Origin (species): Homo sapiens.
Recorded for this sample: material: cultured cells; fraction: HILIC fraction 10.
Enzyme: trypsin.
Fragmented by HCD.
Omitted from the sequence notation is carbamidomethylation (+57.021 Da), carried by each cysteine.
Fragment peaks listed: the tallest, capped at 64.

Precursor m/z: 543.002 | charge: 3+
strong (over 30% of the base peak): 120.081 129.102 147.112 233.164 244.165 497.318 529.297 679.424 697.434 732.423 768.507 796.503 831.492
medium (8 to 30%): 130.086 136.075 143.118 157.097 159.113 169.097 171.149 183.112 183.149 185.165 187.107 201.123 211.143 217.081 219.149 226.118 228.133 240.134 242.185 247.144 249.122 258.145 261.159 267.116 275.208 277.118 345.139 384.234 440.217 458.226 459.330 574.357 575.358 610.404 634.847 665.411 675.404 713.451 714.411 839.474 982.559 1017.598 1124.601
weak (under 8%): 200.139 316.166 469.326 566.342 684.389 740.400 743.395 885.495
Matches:
  LRNILSVVGTDALKK (0.99)
Elemental formula: C72H131N21O21
Monoisotopic mass: 1625.9828 Da
Matched intensity: 62%
Source protein: U4/U6 small nuclear ribonucleoprotein Prp4 (PRPF4, O43172)
Taxon: Homo sapiens
Order not fixed by the main ion series: L1-N3, A12-L13
What each peak is:
* 147.112 = y1
* 275.208 = y2
* 459.330 = y4
* 574.357 = y5
* 675.404 = y6
* 732.423 = y7
* 831.492 = y8
* 1017.598 = y10
* 384.234 = b3
* 497.318 = b4
* 610.404 = b5
* 697.434 = b6
* 796.503 = b7
* 129.102 = y1-H2O
* 130.086 = y1-NH3
* 714.411 = y7-H2O
* 679.424 = b6-H2O
* 469.326 = a4
* 768.507 = a7
* 157.097 = int(VG)
* 159.113 = int(SV-CO)
* 169.097 = int(SV-H2O)
* 183.112 = int(LS-H2O)
* 187.107 = int(SV)
* 200.139 = int(NI-CO)
* 201.123 = int(LS)
* 217.081 = int(TD)
* 228.133 = int(NI)
* 240.134 = int(VGT-H2O)
* 242.185 = int(LK)
* 258.145 = int(VGT)
* 345.139 = int(GTDA)